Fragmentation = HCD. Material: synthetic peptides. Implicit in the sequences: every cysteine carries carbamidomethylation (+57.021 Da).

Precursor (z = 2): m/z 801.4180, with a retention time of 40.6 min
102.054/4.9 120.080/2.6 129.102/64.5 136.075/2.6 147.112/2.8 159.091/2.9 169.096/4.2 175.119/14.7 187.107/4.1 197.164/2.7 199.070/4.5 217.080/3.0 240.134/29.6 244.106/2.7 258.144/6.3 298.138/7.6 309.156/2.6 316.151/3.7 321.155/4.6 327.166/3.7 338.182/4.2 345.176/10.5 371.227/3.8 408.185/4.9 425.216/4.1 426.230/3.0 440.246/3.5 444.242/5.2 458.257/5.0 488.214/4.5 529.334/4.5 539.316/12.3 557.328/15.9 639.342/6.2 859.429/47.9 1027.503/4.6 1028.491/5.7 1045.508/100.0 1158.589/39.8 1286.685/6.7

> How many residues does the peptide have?
The peptide has 13 residues.

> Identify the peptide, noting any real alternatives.
VSEKIWGYTLSYR
Assignment confidence: 99%
Other candidates: none close

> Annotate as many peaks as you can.
102.054: immonium E
136.075: immonium Y
159.091: immonium W
169.096: b2-H2O
175.119: y1
187.107: b2
199.070: internal SE-H2O
217.080: internal SE
240.134: internal EK-H2O
244.106: internal WG
258.144: internal EK
298.138: b3-H2O
316.151: b3
321.155: y2-NH3
327.166: internal SEK-H2O
338.182: y2
345.176: internal SEK
371.227: internal EKI
408.185: y3-NH3
425.216: y3
426.230: b4-H2O
444.242: b4
458.257: internal SEKI
529.334: a5
539.316: b5-H2O
557.328: b5
639.342: y5
859.429: y7
1027.503: y8-H2O
1028.491: y8-NH3
1045.508: y8
1158.589: y9
1286.685: y10

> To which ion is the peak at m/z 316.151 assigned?
m/z 316.151 is due to b3, that is, the first 3 residues (VSE), charge 1+.

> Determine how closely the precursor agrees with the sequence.
The computed m/z is 801.4197; the error is therefore -2.2 ppm.